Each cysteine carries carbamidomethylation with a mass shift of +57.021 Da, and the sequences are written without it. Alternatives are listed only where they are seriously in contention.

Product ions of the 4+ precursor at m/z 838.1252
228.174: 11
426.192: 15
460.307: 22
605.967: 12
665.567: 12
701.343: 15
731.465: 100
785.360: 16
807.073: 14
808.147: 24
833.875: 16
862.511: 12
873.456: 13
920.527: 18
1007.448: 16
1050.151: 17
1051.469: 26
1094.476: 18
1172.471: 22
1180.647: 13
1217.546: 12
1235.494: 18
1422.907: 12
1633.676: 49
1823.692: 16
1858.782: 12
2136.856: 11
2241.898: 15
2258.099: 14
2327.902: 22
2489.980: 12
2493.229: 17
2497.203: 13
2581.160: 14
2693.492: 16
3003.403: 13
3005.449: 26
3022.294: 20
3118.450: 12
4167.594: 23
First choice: EAESCDCLQGFQLTHSLGGGTGSGMGTLLISK, carrying a calcium ion in place of two protons (+37.947 Da) at an undetermined site (low, 40%)
Fragment ions: [(460.307, "y4"), (731.465, "y7"), (833.875, "precursor-17^4+"), (862.511, "y8"), (1172.471, "b22^2+"), (1235.494, "b24-18^2+")]

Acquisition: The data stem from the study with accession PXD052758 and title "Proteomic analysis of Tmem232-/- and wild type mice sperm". Species sampled: Mus musculus. Protease used: trypsin. The instrument used was timsTOF Pro. Fragments with a clear isotope pattern were recalculated as singly charged ions.